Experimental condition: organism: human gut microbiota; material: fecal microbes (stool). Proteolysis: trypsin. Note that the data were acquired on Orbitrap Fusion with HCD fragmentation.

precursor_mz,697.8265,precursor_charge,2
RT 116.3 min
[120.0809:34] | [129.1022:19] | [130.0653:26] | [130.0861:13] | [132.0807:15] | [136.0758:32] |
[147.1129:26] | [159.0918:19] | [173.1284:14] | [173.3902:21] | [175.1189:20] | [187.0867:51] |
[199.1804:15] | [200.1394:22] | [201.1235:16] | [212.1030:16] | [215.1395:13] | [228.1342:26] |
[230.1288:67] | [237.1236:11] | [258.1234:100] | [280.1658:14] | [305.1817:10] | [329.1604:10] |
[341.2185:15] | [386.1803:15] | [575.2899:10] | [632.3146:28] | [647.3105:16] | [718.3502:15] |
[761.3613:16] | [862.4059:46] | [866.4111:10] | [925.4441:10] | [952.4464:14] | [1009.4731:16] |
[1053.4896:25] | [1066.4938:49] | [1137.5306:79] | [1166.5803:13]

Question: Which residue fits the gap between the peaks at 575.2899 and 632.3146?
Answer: Gap 57.0247: glycine (G), residue mass 57.0215.

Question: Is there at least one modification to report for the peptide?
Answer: No, none.

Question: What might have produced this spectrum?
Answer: AWAGFTEGNWQK, very high

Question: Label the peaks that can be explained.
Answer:
mz,ion
120.08,imm(F)
129.10,y1-H2O+
130.09,y1-NH3+
147.11,y1+
159.09,imm(W)
230.13,a2+
258.12,b2+
329.16,b3+
386.18,b4+
575.29,y4+
632.31,y5+
761.36,y6+
862.41,y7+
1009.47,y8+
1066.49,y9+
1137.53,y10+